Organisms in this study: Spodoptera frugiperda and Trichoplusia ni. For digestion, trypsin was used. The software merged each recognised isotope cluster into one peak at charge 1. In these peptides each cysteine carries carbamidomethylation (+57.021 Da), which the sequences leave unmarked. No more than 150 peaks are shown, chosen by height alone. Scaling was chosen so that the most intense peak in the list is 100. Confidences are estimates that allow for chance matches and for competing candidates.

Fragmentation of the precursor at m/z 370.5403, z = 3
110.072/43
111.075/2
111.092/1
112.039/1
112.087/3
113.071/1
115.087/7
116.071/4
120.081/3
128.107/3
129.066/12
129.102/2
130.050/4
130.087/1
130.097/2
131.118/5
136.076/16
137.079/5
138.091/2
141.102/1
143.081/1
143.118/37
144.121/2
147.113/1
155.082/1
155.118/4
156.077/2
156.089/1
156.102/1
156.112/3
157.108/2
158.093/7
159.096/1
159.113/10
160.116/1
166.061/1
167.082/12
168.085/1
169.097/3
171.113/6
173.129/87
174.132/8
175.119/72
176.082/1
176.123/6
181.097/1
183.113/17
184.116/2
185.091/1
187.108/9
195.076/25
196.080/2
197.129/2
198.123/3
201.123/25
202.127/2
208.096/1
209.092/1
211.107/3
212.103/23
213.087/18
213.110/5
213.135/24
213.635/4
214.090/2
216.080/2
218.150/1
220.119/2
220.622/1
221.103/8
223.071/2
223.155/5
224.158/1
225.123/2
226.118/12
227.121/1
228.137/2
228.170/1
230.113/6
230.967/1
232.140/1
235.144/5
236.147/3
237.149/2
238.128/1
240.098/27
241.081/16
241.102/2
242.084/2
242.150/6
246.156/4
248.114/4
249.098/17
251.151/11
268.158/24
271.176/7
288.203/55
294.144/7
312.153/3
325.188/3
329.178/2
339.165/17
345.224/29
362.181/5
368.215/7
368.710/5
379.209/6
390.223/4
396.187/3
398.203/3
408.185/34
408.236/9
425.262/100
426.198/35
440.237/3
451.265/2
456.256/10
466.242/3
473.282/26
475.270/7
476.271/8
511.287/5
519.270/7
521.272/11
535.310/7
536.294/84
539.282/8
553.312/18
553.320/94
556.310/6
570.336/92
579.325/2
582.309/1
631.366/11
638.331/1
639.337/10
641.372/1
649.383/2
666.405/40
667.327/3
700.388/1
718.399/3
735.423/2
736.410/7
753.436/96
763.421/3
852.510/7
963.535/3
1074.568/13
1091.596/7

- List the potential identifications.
  QEVSLQHLR, probability 0.99

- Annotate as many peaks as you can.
  H immonium at 110.072, H immonium 13C at 111.075, R-NH3 immonium at 112.087, y1-H2O at 157.108, y1-NH3 at 158.093, y1-NH3 13C at 159.096, internal-VS-CO at 159.113, internal-VS-CO 13C at 160.116, internal-VS-H2O at 169.097, internal-SL-CO at 173.129, internal-SL-CO 13C at 174.132, y1 at 175.119, y1 13C at 176.123, internal-SL-H2O at 183.113, internal-SL-H2O 13C at 184.116, internal-VS at 187.108, internal-SL at 201.123, internal-SL 13C at 202.127, y3++ at 213.135, y3++ 13C at 213.635, internal-HL-CO at 223.155, internal-HL-CO 13C at 224.158, a2 at 230.113, b2-H2O at 240.098, b2-NH3 at 241.081, b2-H2O 13C at 241.102, b2-NH3 13C at 242.084, internal-LQ at 242.150, internal-HL at 251.151, y2-NH3 at 271.176, y2 at 288.203, y5-NH3++ at 325.188, a3 at 329.178, b3-H2O at 339.165, y6-H2O++ at 368.215, y6-NH3++ at 368.710, internal-LQH at 379.209, y3-NH3 at 408.236, y3 at 425.262, b4-H2O at 426.198, internal-SLQH at 466.242, y4-H2O at 535.310, y4-NH3 at 536.294, b5-H2O at 539.282, y4 at 553.320, y5-NH3 at 649.383, y5 at 666.405, y6-H2O at 735.423, y6-NH3 at 736.410, y6 at 753.436, y7 at 852.510, y8-H2O at 963.535

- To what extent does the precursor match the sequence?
  Expected m/z 370.5402; deviation +0.1 ppm.